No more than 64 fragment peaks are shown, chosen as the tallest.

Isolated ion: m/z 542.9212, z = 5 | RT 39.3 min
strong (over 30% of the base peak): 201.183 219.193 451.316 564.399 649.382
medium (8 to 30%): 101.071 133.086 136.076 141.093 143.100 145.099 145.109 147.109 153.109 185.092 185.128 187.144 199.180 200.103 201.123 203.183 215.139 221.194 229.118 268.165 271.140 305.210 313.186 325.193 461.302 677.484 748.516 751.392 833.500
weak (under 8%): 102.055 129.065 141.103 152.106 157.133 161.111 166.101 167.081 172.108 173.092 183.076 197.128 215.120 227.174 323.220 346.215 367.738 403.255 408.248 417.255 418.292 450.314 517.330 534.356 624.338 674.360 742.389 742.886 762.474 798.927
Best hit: TK[iTRAQ8plex]DLAGDGTTTATIIAQALIK[iTRAQ8plex]
Estimated confidence: probable
Modified residues: an iTRAQ 8-plex tag on K2 and an iTRAQ 8-plex tag on K21 | Calculated monoisotopic mass: 2709.5738 Da | Precursor error: -1.5 ppm | Backbone bonds with an ion: 8 of 20 | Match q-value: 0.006 | Protein match: Chaperonin GroEL (groEL2, B0JMZ9) | Position in protein: 80-100 | Measured neutral mass: 2709.570 Da
What each peak is:
- 451.32: y(1)
- 564.40: y(2)
- 677.48: y(3)
- 748.52: y(4)
- 534.36: b(2)
- 649.38: b(3)
- 325.19: b(3)^2
- 762.47: b(4)
- 833.50: b(5)
- 417.26: b(5)^2
- 517.33: b(2)-NH3
- 408.25: b(5)-H2O^2
- 674.36: b(11)-H2O^2
- 271.14: internal-AQA
- 313.19: internal-IAQ
- 101.07: immonium Q
- 305.21: cleaved tag

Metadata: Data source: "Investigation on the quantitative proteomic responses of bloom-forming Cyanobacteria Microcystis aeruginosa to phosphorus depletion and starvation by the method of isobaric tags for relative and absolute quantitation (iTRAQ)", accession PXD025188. The sample material stems from Microcystis aeruginosa. Conditions of this sample: strain: FACHB-905; material: cells; medium: BG-11 with varied phosphorus; time: 7 days; mixed conditions: phosphorus 5.4 mg/L (2 replicates), 0.054 mg/L (3 replicates), 0 mg/L (3 replicates); fraction: SCX fraction 10. Proteolysis: trypsin. Which instrument and fragmentation? Q Exactive HF and HCD.